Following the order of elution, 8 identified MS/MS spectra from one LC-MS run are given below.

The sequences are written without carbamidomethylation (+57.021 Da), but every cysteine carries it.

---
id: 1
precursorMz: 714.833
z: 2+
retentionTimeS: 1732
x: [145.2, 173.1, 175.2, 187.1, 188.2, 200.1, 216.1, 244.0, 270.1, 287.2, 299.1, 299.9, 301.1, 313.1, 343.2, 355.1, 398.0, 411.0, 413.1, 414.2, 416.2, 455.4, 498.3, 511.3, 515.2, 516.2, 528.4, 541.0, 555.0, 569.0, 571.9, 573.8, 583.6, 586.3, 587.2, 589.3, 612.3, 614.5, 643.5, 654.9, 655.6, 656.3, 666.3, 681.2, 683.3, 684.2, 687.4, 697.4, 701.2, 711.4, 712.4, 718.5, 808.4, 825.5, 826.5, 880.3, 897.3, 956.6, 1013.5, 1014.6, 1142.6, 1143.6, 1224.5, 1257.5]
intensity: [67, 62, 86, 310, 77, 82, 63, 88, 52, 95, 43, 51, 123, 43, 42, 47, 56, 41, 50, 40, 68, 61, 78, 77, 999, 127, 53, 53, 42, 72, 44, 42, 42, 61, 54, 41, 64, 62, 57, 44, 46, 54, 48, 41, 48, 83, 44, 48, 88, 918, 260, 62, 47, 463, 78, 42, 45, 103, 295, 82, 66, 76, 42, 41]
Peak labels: y(4) at 515.2 | y(6) at 711.4 | y(7) at 825.5 | y(9) at 1013.5 | y(6) iso1 at 712.4 | y(4) iso1 at 516.2 | y(8) at 956.6 | b(3) at 287.2 | b(7)-NH3 at 701.2 | y(1) at 175.2 | y(9) iso1 at 1014.6 | y(7) iso1 at 826.5 | b(4) at 416.2 | a(2) at 145.2 | y(10) at 1142.6 | b(7) at 718.5 | b(2) at 173.1 | b(6)-H2O at 586.3 | b(3)-NH3 at 270.1 | y(7)-NH3 at 808.4 | b(9)-NH3 at 897.3 | y(10) 2+ at 571.9
Interpretation: TANEGMNPVPNER - 0.99
Residues whose order the peaks leave open: T1-A2, P8-V9, P10-E12

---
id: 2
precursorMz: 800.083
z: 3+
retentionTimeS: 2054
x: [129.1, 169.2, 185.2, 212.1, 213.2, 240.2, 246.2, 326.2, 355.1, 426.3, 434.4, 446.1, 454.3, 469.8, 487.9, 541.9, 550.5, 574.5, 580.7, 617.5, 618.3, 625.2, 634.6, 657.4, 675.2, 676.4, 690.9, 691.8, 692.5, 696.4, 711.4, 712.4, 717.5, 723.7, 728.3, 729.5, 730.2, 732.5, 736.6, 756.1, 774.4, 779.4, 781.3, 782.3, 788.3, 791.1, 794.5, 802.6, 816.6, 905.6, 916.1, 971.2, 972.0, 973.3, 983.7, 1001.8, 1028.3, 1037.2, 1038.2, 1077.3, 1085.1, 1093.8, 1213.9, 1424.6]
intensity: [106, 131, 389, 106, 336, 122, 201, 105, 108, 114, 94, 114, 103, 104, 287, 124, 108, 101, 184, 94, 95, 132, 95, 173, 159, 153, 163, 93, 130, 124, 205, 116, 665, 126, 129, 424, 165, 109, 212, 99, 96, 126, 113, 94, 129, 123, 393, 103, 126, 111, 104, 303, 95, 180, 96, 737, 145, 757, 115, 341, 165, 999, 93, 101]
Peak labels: y(22) 2+ at 1093.8 | y(21) 2+ at 1037.2 | y(20) 2+ at 1001.8 | y(22) 3+ at 729.5 | parent-H2O 3+ at 794.5 | a(2) at 185.2 | b(22) 2+ at 1077.3 | b(2) at 213.2 | y(10) 2+ at 487.9 | y(2) at 246.2 | y(12) 2+ at 580.7 | y(19) 2+ at 973.3 | y(8) at 816.6 | a(5) at 426.3 | y(4) at 446.1 | y(15) 2+ or b(15)-H2O 2+ at 732.5 | b(3) at 326.2 | b(5) at 454.3 | y(5) at 574.5 | b(14) at 1424.6
Interpretation: LVLAGPERVDTSGEGTGGQKAEAR - 0.99
Residues whose order the peaks leave open: L1-V2, P6-S12, G13-E14, G15-T16, G17-Q19, A21-E22, A23-R24

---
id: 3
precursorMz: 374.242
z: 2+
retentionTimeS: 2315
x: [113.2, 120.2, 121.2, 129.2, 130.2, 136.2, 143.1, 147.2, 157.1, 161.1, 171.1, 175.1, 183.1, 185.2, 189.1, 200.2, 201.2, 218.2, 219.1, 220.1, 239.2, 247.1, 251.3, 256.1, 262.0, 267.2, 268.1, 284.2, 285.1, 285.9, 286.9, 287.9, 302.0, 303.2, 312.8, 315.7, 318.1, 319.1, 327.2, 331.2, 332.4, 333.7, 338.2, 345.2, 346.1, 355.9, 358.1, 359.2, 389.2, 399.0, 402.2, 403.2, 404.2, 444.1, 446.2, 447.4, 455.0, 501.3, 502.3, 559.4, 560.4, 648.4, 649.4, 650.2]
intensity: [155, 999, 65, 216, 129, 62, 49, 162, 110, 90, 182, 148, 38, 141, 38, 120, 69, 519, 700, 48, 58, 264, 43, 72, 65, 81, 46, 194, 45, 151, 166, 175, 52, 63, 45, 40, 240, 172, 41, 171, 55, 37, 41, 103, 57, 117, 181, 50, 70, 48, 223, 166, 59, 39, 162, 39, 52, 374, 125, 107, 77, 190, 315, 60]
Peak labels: imm F at 120.2 | a(2) at 219.1 | y(2) at 218.2 | y(5) at 501.3 | b(2) at 247.1 | a(3) at 318.1 | y(4) at 402.2 | y(1)-H2O at 129.2 | y(6) at 648.4 | y(3) at 331.2 | y(1) at 147.2 | y(5) iso1 at 502.3 | y(2)-H2O at 200.2
Interpretation: VFVAIAK - 0.99
Residues whose order the peaks leave open: none

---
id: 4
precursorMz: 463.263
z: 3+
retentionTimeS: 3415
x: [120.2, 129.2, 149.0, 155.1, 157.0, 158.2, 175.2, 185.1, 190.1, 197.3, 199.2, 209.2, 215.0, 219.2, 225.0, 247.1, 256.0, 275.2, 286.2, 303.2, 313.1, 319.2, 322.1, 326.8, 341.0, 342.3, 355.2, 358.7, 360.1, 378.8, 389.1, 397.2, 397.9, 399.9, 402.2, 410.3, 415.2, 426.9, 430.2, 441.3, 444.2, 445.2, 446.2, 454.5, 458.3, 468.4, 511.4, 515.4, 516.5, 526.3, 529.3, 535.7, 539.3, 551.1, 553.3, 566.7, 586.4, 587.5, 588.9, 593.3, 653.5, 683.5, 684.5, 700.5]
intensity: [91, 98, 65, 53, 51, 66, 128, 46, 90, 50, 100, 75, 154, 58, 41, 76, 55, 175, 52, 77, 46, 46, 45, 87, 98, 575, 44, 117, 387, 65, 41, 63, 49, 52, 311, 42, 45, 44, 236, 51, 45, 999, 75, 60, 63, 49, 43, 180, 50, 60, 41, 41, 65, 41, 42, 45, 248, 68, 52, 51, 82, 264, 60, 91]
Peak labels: y(3) at 402.2 | y(5) at 586.4 | y(4) at 515.4 | y(1) at 175.2 | a(2) at 199.2 | y(6) at 700.5 | y(2) at 303.2 | b(2)-H2O at 209.2 | y(5) iso1 at 587.5 | y(1)-NH3 at 158.2 | y(4) iso1 at 516.5
Interpretation: ILCTTVNALVQR - 0.99
Protein: Transcription-repair-coupling factor (mfd, A0AAX3WE50); Organism: Methylorubrum extorquens; Residues whose order the peaks leave open: I1-V6

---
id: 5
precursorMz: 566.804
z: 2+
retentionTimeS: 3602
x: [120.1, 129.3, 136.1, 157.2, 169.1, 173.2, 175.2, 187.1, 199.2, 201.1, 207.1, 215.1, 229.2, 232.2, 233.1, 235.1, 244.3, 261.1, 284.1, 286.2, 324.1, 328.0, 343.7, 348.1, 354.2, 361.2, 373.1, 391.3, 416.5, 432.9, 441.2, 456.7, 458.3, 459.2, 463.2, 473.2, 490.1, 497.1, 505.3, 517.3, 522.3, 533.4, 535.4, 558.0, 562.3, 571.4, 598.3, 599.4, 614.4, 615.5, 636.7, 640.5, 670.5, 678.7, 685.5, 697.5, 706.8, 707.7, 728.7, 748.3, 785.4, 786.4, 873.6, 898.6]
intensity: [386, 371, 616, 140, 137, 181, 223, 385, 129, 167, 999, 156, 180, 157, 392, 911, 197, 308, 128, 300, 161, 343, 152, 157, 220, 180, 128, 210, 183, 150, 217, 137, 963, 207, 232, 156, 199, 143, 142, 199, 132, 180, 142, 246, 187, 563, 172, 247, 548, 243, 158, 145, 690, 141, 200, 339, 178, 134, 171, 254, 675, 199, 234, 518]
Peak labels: a(2) at 207.1 | y(4) at 458.3 | b(2) at 235.1 | y(6) at 670.5 | y(7) at 785.4 | imm Y at 136.1 | y(5) at 571.4 | y(8) at 898.6 | y(5) 2+ at 286.2 | parent-H2O 2+ at 558.0 | b(4) at 463.2 | y(1) at 175.2 | y(4) iso1 at 459.2 | y(7) iso1 at 786.4 | b(5) at 562.3 | y(3) at 361.2 | y(2) at 232.2 | b(3) at 348.1 | y(2)-NH3 at 215.1
Interpretation: AYLDVLPEGR - 0.99
Residues whose order the peaks leave open: A1-Y2

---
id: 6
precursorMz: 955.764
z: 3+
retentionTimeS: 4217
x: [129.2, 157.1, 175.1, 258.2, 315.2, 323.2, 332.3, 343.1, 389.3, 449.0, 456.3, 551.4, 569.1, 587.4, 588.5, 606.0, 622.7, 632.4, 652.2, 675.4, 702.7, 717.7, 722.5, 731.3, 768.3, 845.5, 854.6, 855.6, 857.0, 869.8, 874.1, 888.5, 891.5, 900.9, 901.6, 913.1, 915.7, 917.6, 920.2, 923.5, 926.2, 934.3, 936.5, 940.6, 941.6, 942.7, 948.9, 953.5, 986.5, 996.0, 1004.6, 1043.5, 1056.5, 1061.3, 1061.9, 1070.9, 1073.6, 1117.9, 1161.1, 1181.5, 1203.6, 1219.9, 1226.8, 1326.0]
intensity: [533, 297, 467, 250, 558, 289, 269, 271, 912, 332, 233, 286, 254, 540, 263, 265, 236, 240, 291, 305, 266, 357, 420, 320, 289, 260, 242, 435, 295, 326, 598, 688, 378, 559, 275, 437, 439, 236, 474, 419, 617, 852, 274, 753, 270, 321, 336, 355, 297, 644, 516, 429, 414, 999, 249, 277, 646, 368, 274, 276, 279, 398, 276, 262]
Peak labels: y(19) 2+ at 1061.3 | y(17) 2+ at 940.6 | a(2) at 129.2 | y(18) 2+ at 1004.6 | y(1) at 175.1 | b(11) at 1043.5 | y(9) at 1056.5 | y(20) 2+ at 1117.9 | y(6) at 675.4 | b(10) at 986.5 | b(2) at 157.1 | y(10) at 1203.6 | y(22) 2+ at 1226.8 | b(7) at 632.4
Interpretation: VGAGEAFLLQGGDCAESFDEHSADNIR - 0.99
Residues whose order the peaks leave open: V1-G2, A3-E5, A6-F7, G12-S17, D19-H21, S22-I26

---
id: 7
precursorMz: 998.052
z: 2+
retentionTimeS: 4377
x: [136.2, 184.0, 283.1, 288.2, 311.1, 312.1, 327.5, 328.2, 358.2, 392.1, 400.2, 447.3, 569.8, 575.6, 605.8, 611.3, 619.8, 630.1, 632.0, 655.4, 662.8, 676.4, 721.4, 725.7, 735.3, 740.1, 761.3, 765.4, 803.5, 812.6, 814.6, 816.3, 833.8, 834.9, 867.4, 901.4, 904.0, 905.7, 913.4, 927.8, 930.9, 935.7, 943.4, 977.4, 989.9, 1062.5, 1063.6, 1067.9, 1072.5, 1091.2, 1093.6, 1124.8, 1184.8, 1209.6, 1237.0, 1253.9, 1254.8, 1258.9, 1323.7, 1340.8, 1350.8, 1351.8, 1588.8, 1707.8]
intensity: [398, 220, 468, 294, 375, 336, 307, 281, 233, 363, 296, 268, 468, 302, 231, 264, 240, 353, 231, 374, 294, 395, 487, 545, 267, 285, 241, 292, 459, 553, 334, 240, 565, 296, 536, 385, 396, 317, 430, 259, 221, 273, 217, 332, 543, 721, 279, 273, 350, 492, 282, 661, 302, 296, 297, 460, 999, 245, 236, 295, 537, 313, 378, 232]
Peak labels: b(12) at 1254.8 | y(13) 2+ at 725.7 | y(12) at 1350.8 | y(11) at 1253.9 | y(12) 2+ at 676.4 | y(12) iso1 at 1351.8 | y(2) at 288.2 | b(4) at 447.3 | y(5)-NH3 at 611.3 | b(16) at 1707.8
Interpretation: VMSEVVPAAIEKLPQDLR - 0.90
Protein: UDP-N-acetylglucosamine--N-acetylmuramyl-(pentapeptide) pyrophosphoryl-undecaprenol N-acetylglucosamine transferase (murG, A9VWV3); Organism: Methylorubrum extorquens; Residues whose order the peaks leave open: V1-E4, A8-K12, L13-D16, L17-R18

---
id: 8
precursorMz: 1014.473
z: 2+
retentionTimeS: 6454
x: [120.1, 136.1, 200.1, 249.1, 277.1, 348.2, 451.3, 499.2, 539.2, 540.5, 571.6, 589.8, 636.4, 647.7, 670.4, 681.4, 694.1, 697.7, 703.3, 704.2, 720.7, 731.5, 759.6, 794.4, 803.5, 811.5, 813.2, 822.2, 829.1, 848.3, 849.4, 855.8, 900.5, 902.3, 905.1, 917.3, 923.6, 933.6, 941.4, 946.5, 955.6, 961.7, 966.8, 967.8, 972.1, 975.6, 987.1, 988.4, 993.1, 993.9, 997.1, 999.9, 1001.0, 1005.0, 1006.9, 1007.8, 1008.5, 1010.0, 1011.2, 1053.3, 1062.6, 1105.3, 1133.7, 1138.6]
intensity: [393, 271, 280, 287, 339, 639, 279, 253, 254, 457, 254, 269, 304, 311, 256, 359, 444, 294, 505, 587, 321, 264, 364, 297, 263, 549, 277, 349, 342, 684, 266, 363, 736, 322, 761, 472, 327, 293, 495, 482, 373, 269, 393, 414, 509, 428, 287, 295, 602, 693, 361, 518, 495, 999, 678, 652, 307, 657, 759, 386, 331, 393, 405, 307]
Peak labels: y(6) at 848.3 | b(3) at 348.2 | y(9) at 1133.7 | b(6) at 681.4 | b(2) at 277.1 | y(8) at 1062.6 | a(2) at 249.1 | y(3) at 451.3 | imm Y at 136.1 | y(7) at 961.7 | y(6) iso1 at 849.4 | y(13)-H2O 2+ at 803.5
Interpretation: FEAGEFDVATLFYSEFR - 0.99
Protein: ATP synthase gamma chain (atpG, A9W2R2); Organism: Methylorubrum extorquens; Residues whose order the peaks leave open: F1-E2, G4-F6, D7-V8, F12-S14, E15-R17

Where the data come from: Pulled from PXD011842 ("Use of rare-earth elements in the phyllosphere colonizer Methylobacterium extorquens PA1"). The sample was obtained from Methylorubrum extorquens PA1. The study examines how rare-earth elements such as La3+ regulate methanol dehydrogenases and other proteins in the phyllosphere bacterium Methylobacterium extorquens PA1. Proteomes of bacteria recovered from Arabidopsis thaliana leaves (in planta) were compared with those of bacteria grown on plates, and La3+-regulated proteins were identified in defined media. Experimental condition: strain: PA1; material: bacterial cells. Digestion was done with trypsin. Mass spectrometer: Orbitrap Fusion. Fragmentation method: HCD. MS2 resolution: low (0.5 m/z tolerance).